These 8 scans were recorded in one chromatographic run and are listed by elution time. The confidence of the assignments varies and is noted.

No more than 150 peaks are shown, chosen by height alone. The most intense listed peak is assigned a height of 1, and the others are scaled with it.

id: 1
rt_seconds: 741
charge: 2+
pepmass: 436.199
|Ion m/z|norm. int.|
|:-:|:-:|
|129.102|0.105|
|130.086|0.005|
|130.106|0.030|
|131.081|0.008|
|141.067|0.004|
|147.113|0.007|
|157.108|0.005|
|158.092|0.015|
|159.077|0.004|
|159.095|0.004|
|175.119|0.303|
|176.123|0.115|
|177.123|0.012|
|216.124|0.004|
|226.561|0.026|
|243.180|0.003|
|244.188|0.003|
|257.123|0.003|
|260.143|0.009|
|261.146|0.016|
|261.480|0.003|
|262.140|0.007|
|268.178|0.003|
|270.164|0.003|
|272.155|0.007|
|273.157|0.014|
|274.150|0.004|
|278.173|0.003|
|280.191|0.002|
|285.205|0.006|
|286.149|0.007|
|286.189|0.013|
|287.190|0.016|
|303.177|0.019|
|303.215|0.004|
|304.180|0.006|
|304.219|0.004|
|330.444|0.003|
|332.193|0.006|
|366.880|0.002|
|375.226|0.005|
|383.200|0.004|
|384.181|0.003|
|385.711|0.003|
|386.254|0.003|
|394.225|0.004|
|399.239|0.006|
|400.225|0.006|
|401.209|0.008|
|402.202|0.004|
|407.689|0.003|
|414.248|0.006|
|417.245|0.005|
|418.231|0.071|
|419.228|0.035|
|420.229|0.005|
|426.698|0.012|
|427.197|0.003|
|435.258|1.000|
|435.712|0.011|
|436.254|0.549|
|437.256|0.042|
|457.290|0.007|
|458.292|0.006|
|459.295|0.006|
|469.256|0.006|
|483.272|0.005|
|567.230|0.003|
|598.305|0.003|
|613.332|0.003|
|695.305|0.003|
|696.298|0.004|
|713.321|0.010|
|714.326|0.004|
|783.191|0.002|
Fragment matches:
m/z 129.102: y1-H2O
m/z 130.106: y1-H2O isotope
m/z 713.321: y6
m/z 131.081: a2
m/z 147.113: y1
m/z 332.193: y3
m/z 469.256: y4
m/z 130.086: y1-NH3
m/z 714.326: y6 isotope
m/z 159.077: b2
m/z 141.067: b2-H2O
m/z 696.298: y6-NH3
m/z 598.305: y5
m/z 695.305: y6-H2O
m/z 407.689: y7²⁺
Interpretation: GTDEHGQK
Certainty: very likely
Cleavages seen: 6 of 7
Protein match: Methionine--tRNA ligase (metG, H9UC66)

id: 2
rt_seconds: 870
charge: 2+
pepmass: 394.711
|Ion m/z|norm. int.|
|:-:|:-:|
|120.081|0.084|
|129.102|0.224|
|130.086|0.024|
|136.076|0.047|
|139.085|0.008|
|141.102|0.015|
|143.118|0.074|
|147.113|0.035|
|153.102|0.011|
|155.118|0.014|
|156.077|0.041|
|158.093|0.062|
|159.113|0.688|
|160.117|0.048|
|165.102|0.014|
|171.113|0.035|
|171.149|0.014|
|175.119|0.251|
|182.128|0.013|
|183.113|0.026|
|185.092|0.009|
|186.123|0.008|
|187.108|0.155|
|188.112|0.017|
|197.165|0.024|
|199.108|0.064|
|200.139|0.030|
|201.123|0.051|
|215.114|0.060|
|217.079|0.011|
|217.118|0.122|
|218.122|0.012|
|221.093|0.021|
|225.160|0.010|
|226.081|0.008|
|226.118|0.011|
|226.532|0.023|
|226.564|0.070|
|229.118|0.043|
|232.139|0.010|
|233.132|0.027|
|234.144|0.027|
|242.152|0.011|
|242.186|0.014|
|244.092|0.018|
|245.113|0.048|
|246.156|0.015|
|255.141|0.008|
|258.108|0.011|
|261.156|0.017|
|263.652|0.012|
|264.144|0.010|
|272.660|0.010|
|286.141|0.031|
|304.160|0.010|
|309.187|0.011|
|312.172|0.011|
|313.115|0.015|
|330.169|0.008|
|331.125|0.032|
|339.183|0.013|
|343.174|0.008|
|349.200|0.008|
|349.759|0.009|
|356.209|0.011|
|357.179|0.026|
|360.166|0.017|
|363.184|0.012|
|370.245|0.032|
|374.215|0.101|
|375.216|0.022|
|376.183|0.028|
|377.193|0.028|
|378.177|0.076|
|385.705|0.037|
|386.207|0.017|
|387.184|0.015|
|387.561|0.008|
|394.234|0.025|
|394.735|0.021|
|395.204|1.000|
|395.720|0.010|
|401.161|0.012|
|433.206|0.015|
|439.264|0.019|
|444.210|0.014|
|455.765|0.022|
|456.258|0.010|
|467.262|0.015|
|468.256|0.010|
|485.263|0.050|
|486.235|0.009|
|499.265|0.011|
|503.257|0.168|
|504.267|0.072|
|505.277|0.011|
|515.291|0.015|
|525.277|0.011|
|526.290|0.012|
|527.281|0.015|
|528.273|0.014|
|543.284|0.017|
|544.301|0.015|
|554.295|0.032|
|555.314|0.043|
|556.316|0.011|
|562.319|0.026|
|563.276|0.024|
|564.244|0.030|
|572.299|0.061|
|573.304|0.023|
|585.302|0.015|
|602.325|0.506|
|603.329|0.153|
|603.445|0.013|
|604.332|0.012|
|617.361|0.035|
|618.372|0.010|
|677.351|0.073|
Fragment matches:
m/z 217.118: y2
m/z 199.108: y2-H2O
m/z 572.299: b5
m/z 485.263: b4
m/z 385.705: parent-H2O²⁺
m/z 554.295: b5-H2O
m/z 370.245: b3
m/z 286.141: y3-H2O
m/z 573.304: b5 isotope
m/z 386.207: parent-H2O²⁺ isotope
m/z 467.262: b4-H2O
m/z 242.186: b2
m/z 218.122: y2 isotope
m/z 401.161: y4-H2O
m/z 225.160: b2-NH3
Interpretation: KLQDSPT
Certainty: long shot

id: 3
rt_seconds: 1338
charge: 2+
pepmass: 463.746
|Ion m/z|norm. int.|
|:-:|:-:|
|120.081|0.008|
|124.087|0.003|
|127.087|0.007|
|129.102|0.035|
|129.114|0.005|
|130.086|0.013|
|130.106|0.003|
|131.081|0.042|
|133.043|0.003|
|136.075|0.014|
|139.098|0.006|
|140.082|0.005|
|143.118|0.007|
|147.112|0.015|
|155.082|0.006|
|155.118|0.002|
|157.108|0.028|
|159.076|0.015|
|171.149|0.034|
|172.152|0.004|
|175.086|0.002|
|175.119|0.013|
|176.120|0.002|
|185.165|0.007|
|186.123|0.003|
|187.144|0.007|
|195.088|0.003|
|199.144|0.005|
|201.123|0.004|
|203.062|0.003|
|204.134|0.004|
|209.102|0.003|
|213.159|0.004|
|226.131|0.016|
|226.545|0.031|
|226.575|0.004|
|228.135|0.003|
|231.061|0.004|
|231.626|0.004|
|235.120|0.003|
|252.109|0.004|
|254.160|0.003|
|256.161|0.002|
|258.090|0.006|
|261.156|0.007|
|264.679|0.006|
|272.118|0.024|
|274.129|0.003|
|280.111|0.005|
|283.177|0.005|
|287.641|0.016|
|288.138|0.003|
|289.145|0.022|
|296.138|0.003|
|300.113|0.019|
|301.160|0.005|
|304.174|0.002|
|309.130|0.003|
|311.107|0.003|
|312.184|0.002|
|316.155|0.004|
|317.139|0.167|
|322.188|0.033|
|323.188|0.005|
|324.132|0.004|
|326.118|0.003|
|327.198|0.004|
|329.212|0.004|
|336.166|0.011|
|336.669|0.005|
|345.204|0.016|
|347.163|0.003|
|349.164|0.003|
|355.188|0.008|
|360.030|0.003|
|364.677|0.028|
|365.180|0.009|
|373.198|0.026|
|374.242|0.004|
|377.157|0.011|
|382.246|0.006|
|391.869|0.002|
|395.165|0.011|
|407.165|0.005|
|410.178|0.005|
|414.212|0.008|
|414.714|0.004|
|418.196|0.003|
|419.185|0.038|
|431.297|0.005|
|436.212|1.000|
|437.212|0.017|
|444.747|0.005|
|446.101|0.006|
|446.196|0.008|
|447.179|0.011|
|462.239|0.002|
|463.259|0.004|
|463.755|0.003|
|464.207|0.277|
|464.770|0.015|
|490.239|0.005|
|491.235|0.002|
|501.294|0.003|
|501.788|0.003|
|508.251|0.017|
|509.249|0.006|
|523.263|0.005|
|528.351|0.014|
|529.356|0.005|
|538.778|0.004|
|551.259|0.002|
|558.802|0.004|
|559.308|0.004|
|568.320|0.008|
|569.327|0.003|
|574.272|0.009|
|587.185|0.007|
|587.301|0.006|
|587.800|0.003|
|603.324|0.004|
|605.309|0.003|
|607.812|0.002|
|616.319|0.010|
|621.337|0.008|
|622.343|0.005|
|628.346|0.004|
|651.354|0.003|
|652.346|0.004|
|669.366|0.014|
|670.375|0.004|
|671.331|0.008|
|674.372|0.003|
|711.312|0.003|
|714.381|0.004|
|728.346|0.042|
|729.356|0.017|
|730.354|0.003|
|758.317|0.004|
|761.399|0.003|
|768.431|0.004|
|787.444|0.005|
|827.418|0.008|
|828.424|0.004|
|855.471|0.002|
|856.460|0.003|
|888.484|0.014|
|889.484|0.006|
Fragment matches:
m/z 728.346: y6
m/z 171.149: a2
m/z 322.188: y2
m/z 157.108: y1-H2O
m/z 364.677: y6²⁺
m/z 287.641: y4²⁺
m/z 175.119: y1
m/z 336.166: y5²⁺
m/z 365.180: y6²⁺ isotope
m/z 574.272: y4
m/z 827.418: y7
m/z 671.331: y5
m/z 120.081: imm. F
m/z 414.212: y7²⁺
m/z 129.114: imm. R
m/z 199.144: b2
m/z 336.669: y5²⁺ isotope
m/z 323.188: y2 isotope
m/z 828.424: y7 isotope
m/z 414.714: y7²⁺ isotope
m/z 172.152: a2 isotope
m/z 605.309: b6
m/z 304.174: y2-H2O
Interpretation: VVGPHDFR
Certainty: very likely
Cleavages seen: 6 of 7
Protein match: Amidohydrolase, imidazolonepropionase (Ferpe_0662, H9UB97)

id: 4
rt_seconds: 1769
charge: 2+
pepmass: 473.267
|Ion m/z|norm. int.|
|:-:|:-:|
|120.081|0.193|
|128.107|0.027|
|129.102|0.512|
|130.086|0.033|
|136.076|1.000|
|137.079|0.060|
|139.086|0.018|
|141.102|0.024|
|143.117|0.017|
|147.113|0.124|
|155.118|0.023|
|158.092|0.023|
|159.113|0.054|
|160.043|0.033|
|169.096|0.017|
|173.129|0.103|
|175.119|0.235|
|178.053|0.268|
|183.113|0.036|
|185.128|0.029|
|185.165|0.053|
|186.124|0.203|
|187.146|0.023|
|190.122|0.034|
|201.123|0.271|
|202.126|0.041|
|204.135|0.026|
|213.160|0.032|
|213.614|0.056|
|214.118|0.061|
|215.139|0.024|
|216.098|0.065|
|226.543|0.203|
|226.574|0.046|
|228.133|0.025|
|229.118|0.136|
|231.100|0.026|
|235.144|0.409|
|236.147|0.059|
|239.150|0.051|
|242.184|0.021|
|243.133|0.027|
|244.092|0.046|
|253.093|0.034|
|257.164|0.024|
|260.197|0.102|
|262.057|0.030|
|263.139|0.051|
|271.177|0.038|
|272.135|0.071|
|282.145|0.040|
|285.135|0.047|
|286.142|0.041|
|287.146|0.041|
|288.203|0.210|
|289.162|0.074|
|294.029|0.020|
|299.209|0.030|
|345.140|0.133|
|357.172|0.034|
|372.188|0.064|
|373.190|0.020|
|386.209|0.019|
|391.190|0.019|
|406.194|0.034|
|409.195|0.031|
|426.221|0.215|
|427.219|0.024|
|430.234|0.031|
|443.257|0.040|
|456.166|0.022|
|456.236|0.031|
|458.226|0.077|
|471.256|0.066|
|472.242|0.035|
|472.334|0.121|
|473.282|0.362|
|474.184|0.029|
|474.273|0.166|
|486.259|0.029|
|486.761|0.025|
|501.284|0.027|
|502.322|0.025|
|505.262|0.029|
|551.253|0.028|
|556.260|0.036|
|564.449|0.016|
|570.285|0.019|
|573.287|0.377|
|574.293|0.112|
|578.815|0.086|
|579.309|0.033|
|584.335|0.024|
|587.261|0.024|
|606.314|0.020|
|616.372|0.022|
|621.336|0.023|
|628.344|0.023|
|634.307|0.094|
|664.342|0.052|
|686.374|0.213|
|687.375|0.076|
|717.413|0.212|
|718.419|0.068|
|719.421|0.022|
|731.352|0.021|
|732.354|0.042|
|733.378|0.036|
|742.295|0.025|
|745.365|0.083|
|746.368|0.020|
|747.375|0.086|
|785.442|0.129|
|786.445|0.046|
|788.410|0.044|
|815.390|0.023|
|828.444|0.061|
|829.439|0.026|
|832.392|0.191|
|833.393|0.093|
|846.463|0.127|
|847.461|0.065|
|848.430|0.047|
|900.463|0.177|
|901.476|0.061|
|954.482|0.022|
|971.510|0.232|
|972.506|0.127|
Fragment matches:
m/z 129.102: y1-H2O
m/z 201.123: a2
m/z 717.413: y6
m/z 229.118: b2
m/z 846.463: y7
m/z 147.113: y1
m/z 260.197: y2
m/z 718.419: y6 isotope
m/z 847.461: y7 isotope
m/z 828.444: y7-H2O
m/z 202.126: a2 isotope
m/z 130.086: y1-NH3
m/z 502.322: y4
m/z 719.421: y6 2nd isotope
m/z 616.372: y5
m/z 242.184: y2-H2O
Interpretation: VETNEIIK
Certainty: very likely
Cleavages seen: 6 of 7
Protein match: Cell shape-determining protein MreB (mreB, H9U9P1)

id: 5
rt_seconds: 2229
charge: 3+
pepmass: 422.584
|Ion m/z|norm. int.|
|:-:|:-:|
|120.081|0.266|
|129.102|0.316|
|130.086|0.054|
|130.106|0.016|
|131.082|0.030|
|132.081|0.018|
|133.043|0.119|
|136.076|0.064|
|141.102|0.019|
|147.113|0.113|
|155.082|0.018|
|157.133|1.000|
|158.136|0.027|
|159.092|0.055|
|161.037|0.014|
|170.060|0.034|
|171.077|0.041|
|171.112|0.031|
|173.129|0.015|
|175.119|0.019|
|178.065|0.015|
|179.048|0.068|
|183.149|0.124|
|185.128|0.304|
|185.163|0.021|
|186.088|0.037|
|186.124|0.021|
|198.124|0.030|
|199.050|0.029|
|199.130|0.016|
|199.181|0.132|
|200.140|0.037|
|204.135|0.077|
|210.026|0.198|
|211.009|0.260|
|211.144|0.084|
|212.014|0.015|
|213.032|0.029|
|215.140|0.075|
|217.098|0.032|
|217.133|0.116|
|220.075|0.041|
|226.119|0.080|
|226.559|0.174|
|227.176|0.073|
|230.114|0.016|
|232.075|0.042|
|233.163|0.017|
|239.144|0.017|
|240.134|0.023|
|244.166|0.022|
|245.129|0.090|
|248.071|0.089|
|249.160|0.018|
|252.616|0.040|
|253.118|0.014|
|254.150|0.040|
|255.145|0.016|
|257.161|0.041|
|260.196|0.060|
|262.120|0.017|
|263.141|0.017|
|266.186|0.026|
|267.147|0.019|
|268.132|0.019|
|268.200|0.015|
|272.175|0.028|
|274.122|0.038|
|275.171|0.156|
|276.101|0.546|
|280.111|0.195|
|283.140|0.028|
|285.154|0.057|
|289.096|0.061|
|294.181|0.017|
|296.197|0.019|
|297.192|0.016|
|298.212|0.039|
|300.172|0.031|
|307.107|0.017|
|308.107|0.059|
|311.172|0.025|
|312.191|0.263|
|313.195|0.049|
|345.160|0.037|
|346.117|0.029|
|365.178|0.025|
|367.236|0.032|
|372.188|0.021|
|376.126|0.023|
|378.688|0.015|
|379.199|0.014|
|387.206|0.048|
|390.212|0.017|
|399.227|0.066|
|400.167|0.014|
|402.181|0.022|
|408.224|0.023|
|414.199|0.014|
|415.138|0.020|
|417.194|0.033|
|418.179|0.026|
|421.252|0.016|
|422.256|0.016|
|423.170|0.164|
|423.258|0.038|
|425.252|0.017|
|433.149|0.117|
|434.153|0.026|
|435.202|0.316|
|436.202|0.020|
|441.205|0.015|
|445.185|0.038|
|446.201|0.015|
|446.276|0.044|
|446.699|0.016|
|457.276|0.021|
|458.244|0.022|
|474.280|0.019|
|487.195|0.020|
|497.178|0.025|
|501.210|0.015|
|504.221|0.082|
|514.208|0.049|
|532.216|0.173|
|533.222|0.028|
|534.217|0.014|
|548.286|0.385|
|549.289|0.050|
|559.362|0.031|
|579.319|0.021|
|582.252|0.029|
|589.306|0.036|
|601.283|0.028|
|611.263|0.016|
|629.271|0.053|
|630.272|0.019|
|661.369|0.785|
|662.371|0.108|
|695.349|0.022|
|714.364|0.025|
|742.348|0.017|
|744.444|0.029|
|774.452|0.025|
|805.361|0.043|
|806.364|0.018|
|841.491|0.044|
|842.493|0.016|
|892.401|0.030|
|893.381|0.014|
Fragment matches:
m/z 129.102: y1-H2O
m/z 147.113: y1
m/z 260.196: y2
m/z 159.092: imm. W
m/z 130.086: y1-NH3
m/z 841.491: y7
m/z 446.276: y3
m/z 200.140: b2
m/z 559.362: y4
m/z 744.444: y6
m/z 408.224: b4-NH3
m/z 579.319: b6
m/z 425.252: b4
m/z 297.192: b3
m/z 842.493: y7 isotope
m/z 130.106: y1-H2O isotope
Interpretation: AKPQPGQIWIK
Certainty: very likely
Cleavages seen: 9 of 10
Protein match: L-glutamate gamma-semialdehyde dehydrogenase (Ferpe_1995, H9UEV0)

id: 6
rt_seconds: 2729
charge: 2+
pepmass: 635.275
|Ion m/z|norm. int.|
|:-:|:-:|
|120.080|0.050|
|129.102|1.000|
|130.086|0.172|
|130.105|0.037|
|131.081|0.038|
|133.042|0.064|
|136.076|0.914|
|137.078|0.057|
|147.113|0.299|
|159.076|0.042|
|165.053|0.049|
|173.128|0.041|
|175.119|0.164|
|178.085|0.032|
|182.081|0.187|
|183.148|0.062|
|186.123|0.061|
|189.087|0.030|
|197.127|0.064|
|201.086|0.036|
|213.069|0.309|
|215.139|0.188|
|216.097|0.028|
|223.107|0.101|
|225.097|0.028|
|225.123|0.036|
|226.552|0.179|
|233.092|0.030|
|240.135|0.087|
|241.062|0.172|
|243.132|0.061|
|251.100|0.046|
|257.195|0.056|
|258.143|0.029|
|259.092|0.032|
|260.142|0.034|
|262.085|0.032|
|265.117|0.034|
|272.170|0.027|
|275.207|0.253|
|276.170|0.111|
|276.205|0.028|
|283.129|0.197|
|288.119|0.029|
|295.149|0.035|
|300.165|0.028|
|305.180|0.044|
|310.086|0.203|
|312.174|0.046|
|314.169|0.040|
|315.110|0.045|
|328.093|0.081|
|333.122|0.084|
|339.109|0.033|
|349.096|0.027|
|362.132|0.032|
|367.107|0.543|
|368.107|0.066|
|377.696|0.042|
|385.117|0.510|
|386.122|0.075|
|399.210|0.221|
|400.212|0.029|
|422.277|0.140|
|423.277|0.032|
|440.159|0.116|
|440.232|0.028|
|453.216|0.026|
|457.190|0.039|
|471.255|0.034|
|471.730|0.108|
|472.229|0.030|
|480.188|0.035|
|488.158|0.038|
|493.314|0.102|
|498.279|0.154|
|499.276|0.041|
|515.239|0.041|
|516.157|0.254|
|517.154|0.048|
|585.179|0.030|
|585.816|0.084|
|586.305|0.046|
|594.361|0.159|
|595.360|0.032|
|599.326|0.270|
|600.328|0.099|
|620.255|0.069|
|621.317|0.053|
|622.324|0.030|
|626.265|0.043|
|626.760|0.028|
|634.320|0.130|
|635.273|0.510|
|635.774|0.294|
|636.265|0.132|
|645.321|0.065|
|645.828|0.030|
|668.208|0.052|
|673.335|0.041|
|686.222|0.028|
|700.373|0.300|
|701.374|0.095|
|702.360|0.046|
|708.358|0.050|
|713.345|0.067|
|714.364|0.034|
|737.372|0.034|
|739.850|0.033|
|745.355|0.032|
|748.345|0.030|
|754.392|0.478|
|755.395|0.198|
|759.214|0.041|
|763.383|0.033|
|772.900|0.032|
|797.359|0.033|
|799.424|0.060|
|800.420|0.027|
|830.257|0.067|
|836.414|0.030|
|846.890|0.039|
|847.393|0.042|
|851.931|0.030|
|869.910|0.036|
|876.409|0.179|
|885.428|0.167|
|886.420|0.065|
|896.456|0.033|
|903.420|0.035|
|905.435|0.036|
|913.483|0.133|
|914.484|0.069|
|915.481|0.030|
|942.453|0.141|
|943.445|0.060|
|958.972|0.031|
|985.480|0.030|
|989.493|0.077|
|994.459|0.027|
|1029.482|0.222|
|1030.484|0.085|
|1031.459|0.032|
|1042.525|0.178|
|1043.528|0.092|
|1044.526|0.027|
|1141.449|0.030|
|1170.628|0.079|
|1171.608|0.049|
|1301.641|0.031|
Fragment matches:
m/z 129.102: y1-H2O
m/z 367.107: b4-H2O
m/z 385.117: b4
m/z 635.273: parent²⁺
m/z 754.392: y6
m/z 213.069: a2
m/z 147.113: y1
m/z 635.774: parent²⁺ isotope
m/z 516.157: b5
m/z 275.207: y2
m/z 1029.482: y9
m/z 310.086: b3-H2O
m/z 755.395: y6 isotope
m/z 130.086: y1-NH3
m/z 241.062: b2
m/z 885.428: y7
m/z 594.361: y5
m/z 942.453: y8
m/z 422.277: y3
m/z 471.730: y8²⁺
m/z 493.314: y4
m/z 1030.484: y9 isotope
m/z 333.122: int C(cam)TA
m/z 328.093: b3
m/z 386.122: b4 isotope
m/z 830.257: b8-H2O
m/z 368.107: b4-H2O isotope
m/z 133.042: imm. C(cam)
m/z 257.195: y2-H2O
m/z 120.080: imm. F
m/z 315.110: int C(cam)TA-H2O
m/z 626.265: parent-H2O²⁺
m/z 377.696: y6²⁺
m/z 515.239: y9²⁺
m/z 130.105: y1-H2O isotope
m/z 480.188: int C(cam)TAF
m/z 737.372: y6-NH3
m/z 423.277: y3 isotope
m/z 595.360: y5 isotope
m/z 472.229: y8²⁺ isotope
Interpretation: C(pyrocam)PSGMC(cam)TAFKK
Certainty: likely

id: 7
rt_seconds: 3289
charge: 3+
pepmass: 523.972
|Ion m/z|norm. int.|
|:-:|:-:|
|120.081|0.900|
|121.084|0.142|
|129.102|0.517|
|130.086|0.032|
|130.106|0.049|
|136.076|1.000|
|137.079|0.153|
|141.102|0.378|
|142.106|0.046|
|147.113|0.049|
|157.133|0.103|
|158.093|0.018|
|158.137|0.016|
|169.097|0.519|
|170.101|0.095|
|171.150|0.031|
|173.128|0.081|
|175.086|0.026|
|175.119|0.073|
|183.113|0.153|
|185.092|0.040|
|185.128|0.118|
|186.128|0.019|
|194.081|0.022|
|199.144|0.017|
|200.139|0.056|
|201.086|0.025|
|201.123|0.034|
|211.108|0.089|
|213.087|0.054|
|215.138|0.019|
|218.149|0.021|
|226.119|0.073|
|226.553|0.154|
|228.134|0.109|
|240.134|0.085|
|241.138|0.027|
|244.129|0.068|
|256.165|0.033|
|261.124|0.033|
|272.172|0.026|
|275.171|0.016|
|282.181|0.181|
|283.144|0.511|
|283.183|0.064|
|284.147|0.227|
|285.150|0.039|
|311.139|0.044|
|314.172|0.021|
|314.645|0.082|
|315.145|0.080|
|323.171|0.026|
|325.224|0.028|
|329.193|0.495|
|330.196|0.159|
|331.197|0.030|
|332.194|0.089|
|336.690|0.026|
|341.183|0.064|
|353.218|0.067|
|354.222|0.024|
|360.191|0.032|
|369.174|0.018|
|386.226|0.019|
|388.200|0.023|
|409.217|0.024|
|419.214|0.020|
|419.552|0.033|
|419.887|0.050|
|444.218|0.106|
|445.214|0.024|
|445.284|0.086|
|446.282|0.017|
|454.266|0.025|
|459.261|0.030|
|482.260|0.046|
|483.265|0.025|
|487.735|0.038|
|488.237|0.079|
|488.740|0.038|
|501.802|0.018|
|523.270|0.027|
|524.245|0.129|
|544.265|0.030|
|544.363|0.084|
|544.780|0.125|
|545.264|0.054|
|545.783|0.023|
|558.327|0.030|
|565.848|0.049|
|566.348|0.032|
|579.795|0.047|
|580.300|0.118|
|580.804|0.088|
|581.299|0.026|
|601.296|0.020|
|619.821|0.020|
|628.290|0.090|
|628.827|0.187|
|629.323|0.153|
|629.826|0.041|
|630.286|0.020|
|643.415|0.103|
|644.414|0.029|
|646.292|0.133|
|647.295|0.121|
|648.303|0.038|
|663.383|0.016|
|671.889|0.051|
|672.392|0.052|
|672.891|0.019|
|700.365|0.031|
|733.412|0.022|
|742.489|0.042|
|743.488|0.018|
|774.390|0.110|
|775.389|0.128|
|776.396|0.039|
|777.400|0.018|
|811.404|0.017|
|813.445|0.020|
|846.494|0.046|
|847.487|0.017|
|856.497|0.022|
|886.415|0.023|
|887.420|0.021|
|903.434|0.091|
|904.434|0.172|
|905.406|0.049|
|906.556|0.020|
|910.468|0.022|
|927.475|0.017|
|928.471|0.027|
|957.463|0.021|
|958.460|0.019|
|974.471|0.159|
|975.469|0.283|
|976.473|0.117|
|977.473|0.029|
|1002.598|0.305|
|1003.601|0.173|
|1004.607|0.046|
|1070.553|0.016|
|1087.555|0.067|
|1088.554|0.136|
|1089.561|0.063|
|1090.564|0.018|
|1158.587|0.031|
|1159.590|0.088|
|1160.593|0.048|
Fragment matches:
m/z 136.076: imm. Y
m/z 129.102: y1-H2O
m/z 1002.598: y10
m/z 1003.601: y10 isotope
m/z 137.079: imm. Y isotope
m/z 228.134: b2
m/z 643.415: y7
m/z 332.194: y4
m/z 211.108: b2-NH3
m/z 341.183: int PDK
m/z 200.139: a2
m/z 672.392: y13²⁺ isotope
m/z 671.889: y13²⁺
m/z 565.848: y11²⁺
m/z 130.106: y1-H2O isotope
m/z 147.113: y1
m/z 1004.607: y10 2nd isotope
m/z 742.489: y8
m/z 201.123: y2-NH3
m/z 360.191: int PYV
m/z 130.086: y1-NH3
m/z 566.348: y11²⁺ isotope
m/z 700.365: int PDKPYV
m/z 459.261: int PYVV
m/z 558.327: int PYVVV
m/z 644.414: y7 isotope
m/z 910.468: b8-NH3
m/z 218.149: y2
m/z 601.296: int PDKPY
m/z 672.891: y13²⁺ 2nd isotope
m/z 501.802: y10²⁺
m/z 743.488: y8 isotope
m/z 811.404: b7-NH3
m/z 275.171: y3
m/z 663.383: y13-NH3²⁺
Interpretation: LNPDKPYVVVLGGAK
Certainty: near certain
Cleavages seen: 9 of 14
Protein match: Phosphoglycerate kinase (pgk, H9UA74)

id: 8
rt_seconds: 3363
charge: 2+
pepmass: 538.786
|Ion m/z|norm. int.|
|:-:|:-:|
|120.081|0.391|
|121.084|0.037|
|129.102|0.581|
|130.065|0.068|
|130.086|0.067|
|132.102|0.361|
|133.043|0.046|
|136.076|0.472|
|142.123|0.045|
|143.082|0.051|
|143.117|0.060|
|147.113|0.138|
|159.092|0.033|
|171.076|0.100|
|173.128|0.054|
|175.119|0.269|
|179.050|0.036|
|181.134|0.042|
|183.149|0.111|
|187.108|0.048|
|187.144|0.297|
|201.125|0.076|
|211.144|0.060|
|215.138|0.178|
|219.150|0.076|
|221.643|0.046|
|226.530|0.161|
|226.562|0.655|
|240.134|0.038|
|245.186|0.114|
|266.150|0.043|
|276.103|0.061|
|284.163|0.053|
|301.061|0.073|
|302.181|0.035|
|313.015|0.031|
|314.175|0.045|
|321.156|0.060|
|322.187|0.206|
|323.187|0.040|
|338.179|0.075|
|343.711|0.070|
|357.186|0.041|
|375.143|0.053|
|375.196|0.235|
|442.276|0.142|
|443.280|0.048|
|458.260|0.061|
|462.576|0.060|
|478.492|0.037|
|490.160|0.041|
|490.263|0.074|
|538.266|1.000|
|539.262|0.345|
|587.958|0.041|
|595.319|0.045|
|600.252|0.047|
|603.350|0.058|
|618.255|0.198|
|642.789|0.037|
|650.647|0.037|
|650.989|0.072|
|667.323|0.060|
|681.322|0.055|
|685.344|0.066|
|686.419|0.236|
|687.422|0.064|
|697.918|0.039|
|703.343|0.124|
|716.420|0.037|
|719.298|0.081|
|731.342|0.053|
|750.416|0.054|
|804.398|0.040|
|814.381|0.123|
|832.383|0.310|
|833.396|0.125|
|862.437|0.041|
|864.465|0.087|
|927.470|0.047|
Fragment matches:
m/z 132.102: y1
m/z 832.383: b8
m/z 187.144: a2
m/z 215.138: b2
m/z 703.343: b7
m/z 814.381: b8-H2O
m/z 245.186: y2
m/z 458.260: b4
m/z 862.437: y8
Interpretation: LTKDGGMEII
Certainty: near certain
Cleavages seen: 5 of 9
Protein match: ABC-type dipeptide transport system, periplasmic component (Ferpe_1837, H9UEE5)

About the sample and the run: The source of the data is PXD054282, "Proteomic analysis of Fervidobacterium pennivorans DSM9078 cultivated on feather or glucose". The sample material stems from Fervidobacterium pennivorans DSM 9078. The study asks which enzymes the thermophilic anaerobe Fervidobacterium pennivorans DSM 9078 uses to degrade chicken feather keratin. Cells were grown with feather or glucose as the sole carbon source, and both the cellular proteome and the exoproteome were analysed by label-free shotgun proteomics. The peptides result from digestion with trypsin. The spectra were recorded on Orbitrap Exploris 480.